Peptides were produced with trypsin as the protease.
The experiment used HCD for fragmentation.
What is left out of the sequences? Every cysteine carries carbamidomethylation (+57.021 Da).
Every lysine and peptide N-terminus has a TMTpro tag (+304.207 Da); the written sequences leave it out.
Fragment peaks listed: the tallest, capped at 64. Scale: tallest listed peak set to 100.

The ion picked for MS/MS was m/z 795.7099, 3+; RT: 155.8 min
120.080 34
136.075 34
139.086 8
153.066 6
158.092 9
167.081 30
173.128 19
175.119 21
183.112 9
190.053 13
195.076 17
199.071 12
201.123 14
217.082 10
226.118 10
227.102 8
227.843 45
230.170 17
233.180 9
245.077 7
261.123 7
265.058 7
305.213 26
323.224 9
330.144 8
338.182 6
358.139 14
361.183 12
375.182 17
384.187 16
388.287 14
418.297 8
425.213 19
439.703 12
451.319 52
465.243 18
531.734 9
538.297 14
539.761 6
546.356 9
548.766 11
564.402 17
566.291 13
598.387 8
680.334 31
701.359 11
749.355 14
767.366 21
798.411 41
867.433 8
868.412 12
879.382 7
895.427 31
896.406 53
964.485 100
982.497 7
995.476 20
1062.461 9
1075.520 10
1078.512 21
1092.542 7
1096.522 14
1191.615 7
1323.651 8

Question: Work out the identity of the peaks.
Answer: 136.08: imm. Y, 158.09: y1-NH3, 173.13: int(VT-CO), 175.12: y1, 183.11: int(VT-H2O), 199.07: int(SE-H2O), 201.12: int(VT), 217.08: int(SE), 226.12: int(QP), 261.12: int(PY), 265.06: int(PS[Phospho]), 305.21: intact tag, 338.18: y2, 425.21: y3, 465.24: b1, 531.73: y8++, 538.30: y4, 566.29: b2, 680.33: b3, 701.36: y5, 749.36: b4-H2O, 767.37: b4, 798.41: y6, 867.43: y7-H3PO4, 868.41: a5, 879.38: b5-NH3, 896.41: b5, 964.49: y8-H3PO4, 995.48: b6, 1062.46: y8, 1078.51: b7-H2O, 1092.54: y9-H3PO4, 1096.52: b7, 1191.62: y10-H3PO4, 1323.65: b9

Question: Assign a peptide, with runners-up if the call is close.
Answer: CTNSEVTVQPS[Phospho]PYLSYR [0.99]

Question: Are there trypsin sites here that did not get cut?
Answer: No site was missed.

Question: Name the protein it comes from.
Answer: Translation initiation factor eIF2 assembly protein (CDC123, O75794), residues 289 to 305.